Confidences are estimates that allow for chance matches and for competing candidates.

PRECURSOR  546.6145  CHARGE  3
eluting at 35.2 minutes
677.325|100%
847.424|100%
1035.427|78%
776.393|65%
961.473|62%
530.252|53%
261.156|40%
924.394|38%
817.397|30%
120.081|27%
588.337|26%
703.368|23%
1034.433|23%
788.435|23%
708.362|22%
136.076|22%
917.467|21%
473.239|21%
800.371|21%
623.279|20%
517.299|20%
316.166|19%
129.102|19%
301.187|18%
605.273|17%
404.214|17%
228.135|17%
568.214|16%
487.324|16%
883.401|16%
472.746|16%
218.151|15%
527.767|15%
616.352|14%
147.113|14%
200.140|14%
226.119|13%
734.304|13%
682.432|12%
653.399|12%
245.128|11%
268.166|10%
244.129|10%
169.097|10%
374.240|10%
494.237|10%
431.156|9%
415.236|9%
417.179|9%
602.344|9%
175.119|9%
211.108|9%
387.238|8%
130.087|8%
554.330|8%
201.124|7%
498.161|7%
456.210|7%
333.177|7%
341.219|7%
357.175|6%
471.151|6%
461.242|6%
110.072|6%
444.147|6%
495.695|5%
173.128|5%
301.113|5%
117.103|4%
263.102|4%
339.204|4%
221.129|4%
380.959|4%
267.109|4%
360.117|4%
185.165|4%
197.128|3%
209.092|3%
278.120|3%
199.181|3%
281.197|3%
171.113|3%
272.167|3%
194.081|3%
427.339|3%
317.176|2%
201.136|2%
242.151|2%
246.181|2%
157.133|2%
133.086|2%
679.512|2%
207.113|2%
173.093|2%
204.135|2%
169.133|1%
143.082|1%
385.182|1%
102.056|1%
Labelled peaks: 147.113 y1 | 261.156 y2 | 374.240 y3 | 487.324 y4 | 602.344 y5 | 788.435 y6 | 917.467 y7 | 527.767 y8^2+ | 228.135 b2 | 357.175 b3 | 129.102 y1-18 | 130.087 y1-17 | 244.129 y2-17 | 211.108 b2-17 | 200.140 a2 | 102.056 immonium E | 110.072 immonium H
Peptide: VQEVQHEWDLLNK
Probability correct: 0.99
Other candidates: -
Mods: none
Formula: C73H112N20O23
Theoretical neutral mass: 1636.8209 Da
Error: +0.5 ppm
Intensity explained: 17%
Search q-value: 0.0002
Neutral mass: 1636.822 Da
Residues the ladder does not order: V1-Q2, V4-Q5

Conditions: Sampled organism(s): Chlamydomonas reinhardtii. Experimental condition: material: cells, membrane-enriched pellet; treatment: UV-B; time: 16 h; medium: High Salt Medium. The protease here was trypsin. Mass spectrometer used: Q Exactive HF.